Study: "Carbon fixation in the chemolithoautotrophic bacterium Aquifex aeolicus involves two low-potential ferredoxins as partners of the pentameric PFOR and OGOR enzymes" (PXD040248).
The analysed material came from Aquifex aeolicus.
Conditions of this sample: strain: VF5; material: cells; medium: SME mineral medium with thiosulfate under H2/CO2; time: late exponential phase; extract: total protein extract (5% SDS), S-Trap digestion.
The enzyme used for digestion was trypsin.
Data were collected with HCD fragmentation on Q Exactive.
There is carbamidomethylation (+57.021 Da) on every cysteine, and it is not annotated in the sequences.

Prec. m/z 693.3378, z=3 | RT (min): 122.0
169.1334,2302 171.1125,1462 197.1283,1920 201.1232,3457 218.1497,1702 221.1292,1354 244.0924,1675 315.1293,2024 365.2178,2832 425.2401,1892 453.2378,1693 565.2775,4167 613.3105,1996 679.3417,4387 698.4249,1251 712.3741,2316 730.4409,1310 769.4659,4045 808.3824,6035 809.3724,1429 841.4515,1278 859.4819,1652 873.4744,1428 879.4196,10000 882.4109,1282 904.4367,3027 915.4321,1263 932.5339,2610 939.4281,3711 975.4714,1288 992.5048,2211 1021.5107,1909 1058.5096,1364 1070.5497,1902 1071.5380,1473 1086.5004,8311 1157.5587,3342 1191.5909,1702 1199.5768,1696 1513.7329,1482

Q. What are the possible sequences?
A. GADAIHPGYGFLAENAEFAK
Posterior probability: 0.99

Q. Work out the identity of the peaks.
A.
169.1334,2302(?) 171.1125,1462(?) 197.1283,1920(?) 201.1232,3457(y2-NH3) 218.1497,1702(y2) 221.1292,1354(?) 244.0924,1675(b3) 315.1293,2024(b4) 365.2178,2832(y3) 425.2401,1892(?) 453.2378,1693(?) 565.2775,4167(b6) 613.3105,1996(?) 679.3417,4387(y6) 698.4249,1251(?) 712.3741,2316(?) 730.4409,1310(?) 769.4659,4045(?) 808.3824,6035(y7) 809.3724,1429(?) 841.4515,1278(?) 859.4819,1652(?) 873.4744,1428(?) 879.4196,10000(y8) 882.4109,1282(b9) 904.4367,3027(?) 915.4321,1263(?) 932.5339,2610(?) 939.4281,3711(b10) 975.4714,1288(y18(2+)) 992.5048,2211(y9) 1021.5107,1909(?) 1058.5096,1364(a11) 1070.5497,1902(?) 1071.5380,1473(?) 1086.5004,8311(b11) 1157.5587,3342(?) 1191.5909,1702(?) 1199.5768,1696(b12) 1513.7329,1482(?)

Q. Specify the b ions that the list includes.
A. b3, b4, b6, b9, b10, b11 and b12.

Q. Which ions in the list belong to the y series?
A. y2, y3, y6, y7, y8, y9 and y18.

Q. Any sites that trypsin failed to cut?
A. There are none.

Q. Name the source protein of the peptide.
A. Pyruvate carboxylase n-terminal domain (pycB, O67483), residues 73 to 92.